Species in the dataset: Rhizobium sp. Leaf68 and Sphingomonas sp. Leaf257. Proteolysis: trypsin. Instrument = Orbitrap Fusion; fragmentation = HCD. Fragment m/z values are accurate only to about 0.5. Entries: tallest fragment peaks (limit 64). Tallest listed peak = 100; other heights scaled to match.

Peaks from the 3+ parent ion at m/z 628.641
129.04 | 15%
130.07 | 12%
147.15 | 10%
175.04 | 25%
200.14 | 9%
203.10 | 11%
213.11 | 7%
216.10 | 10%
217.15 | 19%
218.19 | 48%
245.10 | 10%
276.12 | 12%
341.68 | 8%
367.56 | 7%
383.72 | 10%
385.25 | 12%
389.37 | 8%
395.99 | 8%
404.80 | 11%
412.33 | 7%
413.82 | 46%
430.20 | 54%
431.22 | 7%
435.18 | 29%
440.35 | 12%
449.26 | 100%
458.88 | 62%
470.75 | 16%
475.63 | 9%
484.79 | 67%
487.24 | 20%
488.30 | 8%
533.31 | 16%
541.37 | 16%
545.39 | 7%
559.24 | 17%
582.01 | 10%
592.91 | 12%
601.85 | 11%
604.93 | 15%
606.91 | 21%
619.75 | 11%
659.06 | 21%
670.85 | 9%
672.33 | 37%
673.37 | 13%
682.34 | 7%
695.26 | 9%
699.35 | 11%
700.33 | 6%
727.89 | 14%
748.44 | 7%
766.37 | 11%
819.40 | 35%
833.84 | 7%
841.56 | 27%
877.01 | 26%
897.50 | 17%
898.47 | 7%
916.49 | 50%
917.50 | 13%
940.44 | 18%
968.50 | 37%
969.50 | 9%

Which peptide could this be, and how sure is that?
MAADRHSGAAPFLEPDAK
Estimated confidence: very high

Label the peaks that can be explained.
147.15 y1
218.19 y2
430.20 y4
559.24 y5
672.33 y6
819.40 y7
916.49 y8
458.88 y8(2+)
601.85 y12(2+)
748.44 y14(2+)
841.56 y16(2+)
877.01 y17(2+)
203.10 b2
545.39 b5
682.34 b6
341.68 b6(2+)
385.25 b7(2+)
413.82 b8(2+)
897.50 b9
449.26 b9(2+)
968.50 b10
484.79 b10(2+)
533.31 b11(2+)
606.91 b12(2+)
727.89 b14(2+)
833.84 b16(2+)
200.14 y2-H2O
412.33 y4-H2O
592.91 y12-H2O(2+)
440.35 b9-H2O(2+)
175.04 a2
431.22 y4 M+1
673.37 y6 M+1
917.50 y8 M+1
969.50 b10 M+1

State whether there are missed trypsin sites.
n = 1; after R5.

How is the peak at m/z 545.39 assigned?
That's b5 at m/z 545.39, in other words the first 5 residues (MAADR), charge 1+.

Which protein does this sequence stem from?
S-adenosylmethionine synthase (metK, A0ABU5LQD6, Sphingomonas sanguinis), residues 159 to 176 (not unique: other genes encoding it, 2).

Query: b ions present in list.
b2, b5, b6, b7, b8, b9, b10, b11, b12, b14 and b16.